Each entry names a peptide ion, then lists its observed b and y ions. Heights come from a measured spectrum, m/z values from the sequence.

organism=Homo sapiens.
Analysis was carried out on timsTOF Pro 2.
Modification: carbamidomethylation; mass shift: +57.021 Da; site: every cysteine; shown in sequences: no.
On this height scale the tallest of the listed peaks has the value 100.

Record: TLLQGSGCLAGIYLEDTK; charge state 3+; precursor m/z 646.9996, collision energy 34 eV
```text
(363.187, 53) = y3
(492.230, 96) = y4
(505.264, 53) = y9^2
(605.314, 66) = y5
(657.357, 53) = b7
(670.332, 96) = y12^2
(768.377, 86) = y6
(806.388, 58) = y15^2
(817.387, 57) = b8
(881.461, 64) = y7
(930.471, 64) = b9
(938.483, 100) = y8
(1009.520, 80) = y9
(1058.530, 25) = b11
(1171.614, 44) = b12
```